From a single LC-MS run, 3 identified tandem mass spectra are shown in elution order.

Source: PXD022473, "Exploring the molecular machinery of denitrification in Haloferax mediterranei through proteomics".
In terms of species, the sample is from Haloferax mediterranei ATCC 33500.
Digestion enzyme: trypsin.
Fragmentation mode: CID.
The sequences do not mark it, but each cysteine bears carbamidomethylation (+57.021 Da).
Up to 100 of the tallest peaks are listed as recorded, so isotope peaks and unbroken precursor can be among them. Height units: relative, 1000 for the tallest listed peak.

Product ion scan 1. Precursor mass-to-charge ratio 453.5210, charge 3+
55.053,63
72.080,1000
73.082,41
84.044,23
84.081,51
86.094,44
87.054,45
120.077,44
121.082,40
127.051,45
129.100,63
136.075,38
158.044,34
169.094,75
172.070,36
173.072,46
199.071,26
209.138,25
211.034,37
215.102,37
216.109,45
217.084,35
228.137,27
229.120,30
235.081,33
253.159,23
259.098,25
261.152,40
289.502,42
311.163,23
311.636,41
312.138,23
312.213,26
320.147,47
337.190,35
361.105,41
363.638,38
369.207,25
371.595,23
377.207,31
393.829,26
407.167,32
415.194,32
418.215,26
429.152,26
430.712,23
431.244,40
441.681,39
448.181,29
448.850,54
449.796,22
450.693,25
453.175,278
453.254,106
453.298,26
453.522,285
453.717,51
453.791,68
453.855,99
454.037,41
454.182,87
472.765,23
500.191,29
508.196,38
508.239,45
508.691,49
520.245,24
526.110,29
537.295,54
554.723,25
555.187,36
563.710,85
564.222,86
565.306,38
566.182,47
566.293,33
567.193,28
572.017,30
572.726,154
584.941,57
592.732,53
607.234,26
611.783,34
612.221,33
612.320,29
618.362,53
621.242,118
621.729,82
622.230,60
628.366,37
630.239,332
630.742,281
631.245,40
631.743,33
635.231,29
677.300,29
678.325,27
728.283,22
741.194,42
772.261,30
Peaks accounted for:
- 72.080: immonium V
- 73.082: immonium V+i
- 84.044: immonium E-H2O
- 84.081: immonium K-NH3
- 86.094: immonium L/I
- 87.054: immonium N
- 129.100: y1-H2O
- 215.102: b2
- 261.152: y2
- 441.681: y7-H2O^2
- 450.693: y7^2
- 508.196: y8^2
- 563.710: y9-H2O^2
- 564.222: y9-NH3^2
- 572.726: y9^2
- 618.362: y5
- 621.242: y10-H2O^2
- 621.729: y10-NH3^2
- 622.230: y10-NH3^2+i
- 630.239: y10^2
- 630.742: y10^2+i
- 631.245: y10^2+2i
- 631.743: y10^2+3i
- 741.194: b6
Peptide: VDEDEDFPLNK and a calcium ion in place of two protons (+37.947 Da), position not fixed by the fragments
Chance of being right: 90%

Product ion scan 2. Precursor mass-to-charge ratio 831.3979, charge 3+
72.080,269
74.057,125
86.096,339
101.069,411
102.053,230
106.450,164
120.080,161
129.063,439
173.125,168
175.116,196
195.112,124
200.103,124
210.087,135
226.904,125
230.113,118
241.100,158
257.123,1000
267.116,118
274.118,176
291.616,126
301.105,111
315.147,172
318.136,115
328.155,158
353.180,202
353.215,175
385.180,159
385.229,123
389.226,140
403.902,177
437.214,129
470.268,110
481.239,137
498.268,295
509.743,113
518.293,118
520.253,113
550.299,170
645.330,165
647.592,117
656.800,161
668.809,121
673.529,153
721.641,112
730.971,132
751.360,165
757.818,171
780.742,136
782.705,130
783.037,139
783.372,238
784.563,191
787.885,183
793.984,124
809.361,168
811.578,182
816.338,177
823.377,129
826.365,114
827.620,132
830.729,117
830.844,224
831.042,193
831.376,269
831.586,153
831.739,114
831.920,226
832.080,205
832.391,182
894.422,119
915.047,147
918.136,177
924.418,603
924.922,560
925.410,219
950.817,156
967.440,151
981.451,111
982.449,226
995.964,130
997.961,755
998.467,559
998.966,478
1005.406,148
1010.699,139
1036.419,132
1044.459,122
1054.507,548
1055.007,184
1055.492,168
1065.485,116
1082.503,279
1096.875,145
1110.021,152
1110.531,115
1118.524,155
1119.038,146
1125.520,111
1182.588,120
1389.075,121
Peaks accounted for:
- 72.080: immonium V
- 86.096: immonium L/I
- 101.069: a2
- 102.053: immonium E
- 120.080: immonium F
- 129.063: b2
- 175.116: y1
- 257.123: b3
- 385.180: b4
- 437.214: y3
- 470.268: a5
- 481.239: b5-NH3
- 498.268: b5
- 550.299: y4
- 645.330: b6
- 894.422: y7
- 924.418: y16^2
- 924.922: y16^2+i
- 981.451: y8
- 997.961: y17^2
- 998.467: y17^2+i
- 998.966: y17^2+2i
- 1054.507: y18^2
- 1055.007: y18^2+i
- 1065.485: y9-NH3
- 1082.503: y9
- 1110.021: y19-NH3^2
- 1110.531: y19-NH3^2+i
- 1118.524: y19^2
- 1125.520: b10
Peptide: GAQQLFPDVFGEVTSDTQLFDR, carrying a sodium ion in place of a proton (+21.982 Da) at an undetermined site
Chance of being right: 90%

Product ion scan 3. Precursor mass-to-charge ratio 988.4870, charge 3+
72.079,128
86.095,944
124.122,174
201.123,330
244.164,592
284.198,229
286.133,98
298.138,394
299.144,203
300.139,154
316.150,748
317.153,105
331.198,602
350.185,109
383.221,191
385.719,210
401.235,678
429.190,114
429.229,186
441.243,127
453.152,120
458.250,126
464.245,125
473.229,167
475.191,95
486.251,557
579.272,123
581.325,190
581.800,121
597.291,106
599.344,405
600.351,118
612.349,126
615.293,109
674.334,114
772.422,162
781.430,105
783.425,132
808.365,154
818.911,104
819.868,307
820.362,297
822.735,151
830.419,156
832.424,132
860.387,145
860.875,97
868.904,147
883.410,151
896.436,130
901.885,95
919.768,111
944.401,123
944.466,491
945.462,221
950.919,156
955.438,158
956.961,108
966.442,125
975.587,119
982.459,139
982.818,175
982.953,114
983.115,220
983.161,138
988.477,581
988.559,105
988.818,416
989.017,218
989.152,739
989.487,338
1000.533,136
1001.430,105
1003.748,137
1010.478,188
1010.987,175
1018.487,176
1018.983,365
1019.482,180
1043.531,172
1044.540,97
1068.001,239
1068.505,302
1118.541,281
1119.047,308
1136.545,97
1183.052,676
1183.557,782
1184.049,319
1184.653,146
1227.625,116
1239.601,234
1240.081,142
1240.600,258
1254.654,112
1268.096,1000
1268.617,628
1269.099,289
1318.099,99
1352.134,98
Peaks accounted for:
- 72.079: immonium V
- 86.095: immonium L/I
- 201.123: b2
- 244.164: y2
- 284.198: int IGI
- 298.138: b3-H2O
- 316.150: b3
- 317.153: b3+i
- 331.198: y3
- 401.235: a4
- 429.229: b4
- 486.251: b5
- 581.325: b6-H2O
- 599.344: b6
- 600.351: b6+i
- 772.422: y7
- 860.387: y17-NH3^2
- 868.904: y17^2
- 944.466: y9
- 945.462: y9+i
- 982.459: parent-H2O^3
- 982.818: parent-NH3^3
- 983.161: parent-NH3^3+i
- 988.477: parent^3
- 988.818: parent^3+i
- 989.152: parent^3+2i
- 989.487: parent^3+3i
- 1018.487: y20^2
- 1018.983: y20^2+i
- 1019.482: y20^2+2i
- 1043.531: y10
- 1044.540: y10+i
- 1068.001: y21^2
- 1068.505: y21^2+i
- 1118.541: y22^2
- 1119.047: y22^2+i
- 1183.052: y23^2
- 1183.557: y23^2+i
- 1184.049: y23^2+2i
- 1227.625: b12
- 1239.601: y24^2
- 1268.096: y25^2
Peptide: LSDIGIETVADLVGADAEEVGDDINVSPK plus a sodium ion in place of a proton (+21.982 Da), site not determined
Chance of being right: 90%